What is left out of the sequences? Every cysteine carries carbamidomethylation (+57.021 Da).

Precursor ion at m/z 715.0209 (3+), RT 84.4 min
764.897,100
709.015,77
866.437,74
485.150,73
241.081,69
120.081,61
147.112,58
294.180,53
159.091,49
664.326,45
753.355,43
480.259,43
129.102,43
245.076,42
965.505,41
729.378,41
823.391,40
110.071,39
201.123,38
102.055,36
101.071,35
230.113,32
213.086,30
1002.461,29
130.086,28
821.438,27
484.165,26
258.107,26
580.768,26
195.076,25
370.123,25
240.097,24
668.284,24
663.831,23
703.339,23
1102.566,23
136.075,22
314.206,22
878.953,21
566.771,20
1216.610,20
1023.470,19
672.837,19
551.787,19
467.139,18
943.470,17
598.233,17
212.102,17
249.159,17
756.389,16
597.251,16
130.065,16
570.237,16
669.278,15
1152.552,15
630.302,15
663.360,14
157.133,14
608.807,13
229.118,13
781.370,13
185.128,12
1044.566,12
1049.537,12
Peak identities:
m/z 147.112: y1+
m/z 294.180: y2+
m/z 480.259: y3+
m/z 753.355: y6+
m/z 866.437: y7+
m/z 965.505: y8+
m/z 1102.566: y9+
m/z 551.787: y9++
m/z 1216.610: y10+
m/z 608.807: y10++
m/z 672.837: y11++
m/z 729.378: y12++
m/z 764.897: y13++
m/z 821.438: y14++
m/z 878.953: y15++
m/z 943.470: y16++
m/z 258.107: b2+
m/z 129.102: y1-H2O+
m/z 130.086: y1-NH3+
m/z 663.831: y11-H2O++
m/z 664.326: y11-NH3++
m/z 756.389: y13-NH3++
m/z 240.097: b2-H2O+
m/z 241.081: b2-NH3+
m/z 370.123: b3-NH3+
m/z 484.165: b4-H2O+
m/z 485.150: b4-NH3+
m/z 597.251: b5-H2O+
m/z 598.233: b5-NH3+
m/z 668.284: b6-H2O+
m/z 781.370: b7-H2O+
m/z 1023.470: b9-H2O+
m/z 580.768: b10-H2O++
m/z 630.302: b11-H2O++
m/z 823.391: b15-H2O++
m/z 101.071: a1+
m/z 230.113: a2+
m/z 709.015: parent-H2O+++
m/z 157.133: int(IA-CO)
m/z 185.128: int(IA)
m/z 201.123: int(LS)
m/z 229.118: int(DI)
m/z 245.076: int(ED)
m/z 102.055: imm(E)
m/z 110.071: imm(H)
m/z 120.081: imm(F)
m/z 159.091: imm(W)
Sequence: QEEDIAIQNHVLSADWFK
Estimated probability: 99%
Chemical formula: C96H143N25O31 | Protein's organism: Marchantia polymorpha | Precursor neutral mass: 2142.041 Da | Residues whose order the peaks leave open: Q1-E2, S13-D15

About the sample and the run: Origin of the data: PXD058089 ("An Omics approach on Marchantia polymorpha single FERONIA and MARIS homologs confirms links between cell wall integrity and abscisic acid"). Source species: Marchantia polymorpha. Experimental condition: run type: fraction series; material: thallus with rhizoids; pooled conditions: Tak-1, Tak-2, Mpfer-1, Mpmri-1; extract: strong cation exchange fractionation; fraction: SCX fraction 7. The protease used was trypsin. These are HCD spectra acquired on Q Exactive Plus.